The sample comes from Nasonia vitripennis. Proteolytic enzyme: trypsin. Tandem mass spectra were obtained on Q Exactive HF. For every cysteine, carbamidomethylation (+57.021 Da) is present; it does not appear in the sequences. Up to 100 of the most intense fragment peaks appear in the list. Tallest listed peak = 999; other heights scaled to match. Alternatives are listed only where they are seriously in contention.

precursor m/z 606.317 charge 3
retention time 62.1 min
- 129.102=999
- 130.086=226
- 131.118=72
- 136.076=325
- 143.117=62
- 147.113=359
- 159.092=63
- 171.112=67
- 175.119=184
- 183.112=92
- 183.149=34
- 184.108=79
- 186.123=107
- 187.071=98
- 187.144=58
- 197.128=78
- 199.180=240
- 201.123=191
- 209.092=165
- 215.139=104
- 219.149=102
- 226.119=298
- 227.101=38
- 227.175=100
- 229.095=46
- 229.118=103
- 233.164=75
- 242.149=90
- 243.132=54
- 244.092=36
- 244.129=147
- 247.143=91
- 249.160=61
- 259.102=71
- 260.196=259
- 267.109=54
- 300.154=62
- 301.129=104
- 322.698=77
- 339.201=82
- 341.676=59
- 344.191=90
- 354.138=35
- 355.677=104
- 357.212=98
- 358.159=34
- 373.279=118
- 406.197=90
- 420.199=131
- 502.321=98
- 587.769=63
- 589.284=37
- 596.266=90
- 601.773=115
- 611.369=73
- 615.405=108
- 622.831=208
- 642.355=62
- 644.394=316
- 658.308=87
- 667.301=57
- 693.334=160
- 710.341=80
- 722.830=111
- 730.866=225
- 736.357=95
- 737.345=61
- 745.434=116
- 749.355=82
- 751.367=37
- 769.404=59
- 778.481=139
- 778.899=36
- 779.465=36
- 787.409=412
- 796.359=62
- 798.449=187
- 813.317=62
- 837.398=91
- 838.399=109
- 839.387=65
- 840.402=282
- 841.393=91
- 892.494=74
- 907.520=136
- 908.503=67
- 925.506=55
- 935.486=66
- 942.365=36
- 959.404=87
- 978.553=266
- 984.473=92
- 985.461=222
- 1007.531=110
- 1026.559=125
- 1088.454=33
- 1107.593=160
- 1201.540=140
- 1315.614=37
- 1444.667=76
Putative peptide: DKLSEHEAEYLEILK
ID confidence: 0.99
Mods: none
Theoretical neutral mass: 1815.9254 Da
Explained intensity: 48%
Bond coverage: 12 of 14
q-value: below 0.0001
Protein: Apoptosis inhibitor 5 (A0A7M7Q944)
Stretches of unproven order: D1-K2, S4-E5
Peak labels: y1 = 147.11, y2 = 260.20, y3 = 373.28, y3(2+) = 187.14, y4 = 502.32, y5 = 615.41, y6 = 778.48, y7 = 907.52, y8 = 978.55, y9 = 1107.59, y10(2+) = 622.83, y12(2+) = 730.87, y13(2+) = 787.41, b2 = 244.13, b3 = 357.21, b6 = 710.34, b6(2+) = 355.68, b7 = 839.39, b7(2+) = 420.20, b10(2+) = 601.77, b11 = 1315.61, b11(2+) = 658.31, b12 = 1444.67, b12(2+) = 722.83, y1-H2O = 129.10, y1-NH3 = 130.09, y13-NH3(2+) = 778.90, b2-H2O = 226.12, b2-NH3 = 227.10, b3-H2O = 339.20, internal-SEH = 354.14, internal-EYL = 406.20, Imm-Y = 136.08